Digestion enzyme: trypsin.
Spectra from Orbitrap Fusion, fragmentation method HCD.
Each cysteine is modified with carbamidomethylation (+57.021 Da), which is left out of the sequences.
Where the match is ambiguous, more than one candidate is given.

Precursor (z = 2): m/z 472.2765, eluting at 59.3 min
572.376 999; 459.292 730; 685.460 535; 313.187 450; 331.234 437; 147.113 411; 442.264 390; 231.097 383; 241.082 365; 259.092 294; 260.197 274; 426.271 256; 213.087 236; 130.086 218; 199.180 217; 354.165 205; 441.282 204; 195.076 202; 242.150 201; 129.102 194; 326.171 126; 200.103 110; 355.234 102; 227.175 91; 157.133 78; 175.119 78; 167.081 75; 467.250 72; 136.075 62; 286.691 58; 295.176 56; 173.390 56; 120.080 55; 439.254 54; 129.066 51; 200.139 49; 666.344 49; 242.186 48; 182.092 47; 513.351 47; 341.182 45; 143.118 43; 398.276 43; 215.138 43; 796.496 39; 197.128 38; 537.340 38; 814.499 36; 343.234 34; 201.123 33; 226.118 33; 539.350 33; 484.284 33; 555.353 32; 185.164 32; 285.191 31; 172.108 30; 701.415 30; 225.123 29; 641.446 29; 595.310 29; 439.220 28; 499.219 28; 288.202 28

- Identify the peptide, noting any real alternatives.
  #1 EEIIQAIK, 99%

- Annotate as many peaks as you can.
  [(129.102, "y1-H2O"), (130.086, "y1-NH3"), (147.113, "y1"), (172.108, "int(QA-CO)"), (199.180, "int(II-CO)"), (200.103, "int(QA)"), (227.175, "int(II)"), (231.097, "a2"), (241.082, "b2-H2O"), (242.150, "int(IQ)"), (242.186, "y2-H2O"), (259.092, "b2"), (260.197, "y2"), (286.691, "y5^2"), (313.187, "int(IQA)"), (331.234, "y3"), (343.234, "y6^2"), (354.165, "b3-H2O"), (355.234, "int(IIQ)"), (426.271, "int(IIQA)"), (441.282, "y4-H2O"), (442.264, "y4-NH3"), (459.292, "y4"), (467.250, "b4-H2O"), (555.353, "y5-NH3"), (572.376, "y5"), (595.310, "b5-H2O"), (666.344, "b6-H2O"), (685.460, "y6"), (796.496, "y7-H2O"), (814.499, "y7")]

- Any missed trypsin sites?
  Missed cleavages: none.